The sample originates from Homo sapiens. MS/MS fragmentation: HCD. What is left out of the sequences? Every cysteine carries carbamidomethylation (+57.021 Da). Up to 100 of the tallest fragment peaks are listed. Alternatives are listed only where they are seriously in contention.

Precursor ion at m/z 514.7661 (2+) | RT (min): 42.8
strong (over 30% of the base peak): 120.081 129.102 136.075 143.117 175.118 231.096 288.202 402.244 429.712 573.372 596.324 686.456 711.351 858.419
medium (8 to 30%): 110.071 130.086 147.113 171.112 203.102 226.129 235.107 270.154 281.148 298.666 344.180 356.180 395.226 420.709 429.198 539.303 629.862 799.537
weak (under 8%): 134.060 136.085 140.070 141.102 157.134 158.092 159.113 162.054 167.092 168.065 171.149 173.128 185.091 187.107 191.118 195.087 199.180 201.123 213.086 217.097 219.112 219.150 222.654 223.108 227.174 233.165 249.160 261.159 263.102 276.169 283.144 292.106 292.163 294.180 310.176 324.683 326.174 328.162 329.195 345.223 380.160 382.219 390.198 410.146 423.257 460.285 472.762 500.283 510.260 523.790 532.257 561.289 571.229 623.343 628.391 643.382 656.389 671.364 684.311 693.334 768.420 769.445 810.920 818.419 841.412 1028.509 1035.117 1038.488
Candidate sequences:
  AVFDGHGGIR [0.99]
PTMs: none
Chemical formula: C45H69N15O13
Monoisotopic mass: 1027.5199 Da
Cleavages seen: 8 of 9
Neutral mass: 1027.518 Da
Order not shown by the fragments: A1-V2
Explained peaks: y1+ (175.118), y2+ (288.202), y3+ (345.223), y4+ (402.244), y5+ (539.303), y5++ (270.154), y6+ (596.324), y6++ (298.666), y7+ (711.351), y7++ (356.180), y8+ (858.419), y8++ (429.712), b2+ (171.112), b7+ (684.311), y1-NH3+ (158.092), y7-H2O+ (693.334), y8-H2O++ (420.709), a2+ (143.117), int GH-CO (167.092), int GH (195.087), int FD-CO (235.107), int FD (263.102), imm H (110.071), imm F (120.081)